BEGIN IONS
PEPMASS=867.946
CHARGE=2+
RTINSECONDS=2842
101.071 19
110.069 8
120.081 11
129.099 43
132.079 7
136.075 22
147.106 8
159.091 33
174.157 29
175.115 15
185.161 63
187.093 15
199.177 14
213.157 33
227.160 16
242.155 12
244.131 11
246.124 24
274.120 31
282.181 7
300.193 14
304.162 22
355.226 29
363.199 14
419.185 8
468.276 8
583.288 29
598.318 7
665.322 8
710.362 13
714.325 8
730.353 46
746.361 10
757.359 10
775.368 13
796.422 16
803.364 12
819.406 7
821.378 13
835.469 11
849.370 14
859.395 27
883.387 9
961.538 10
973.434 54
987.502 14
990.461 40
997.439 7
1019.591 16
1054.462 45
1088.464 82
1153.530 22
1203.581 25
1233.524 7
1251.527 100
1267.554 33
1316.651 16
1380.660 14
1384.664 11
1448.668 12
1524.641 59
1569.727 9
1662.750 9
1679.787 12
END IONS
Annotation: 304.162 (y2) | 419.185 (y3) | 665.322 (y5) | 883.387 (y7) | 997.439 (y8) | 1054.462 (y9) | 1153.530 (y10) | 1267.554 (y11) | 1380.660 (y12) | 990.461 (y9-CH4SO) | 1203.581 (y11-CH4SO) | 1316.651 (y12-CH4SO) | 746.361 (y13-NH3++) | 835.469 (b8-NH3) | 199.177 (a2) | 101.071 (immonium Q) | 120.081 (immonium F)
Sequence: LLQLNVGNAM(+15.99)FVDER
Confidence in the match: firm
Runners-up: none in contention
Modified residues: oxidation on M10 | Molecular formula: C75H123N21O24S | Intensity explained: 23% | Backbone bonds with an ion: 9 of 14 | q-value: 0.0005 | Measured neutral mass: 1733.877 Da

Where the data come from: Digestion protease: trypsin.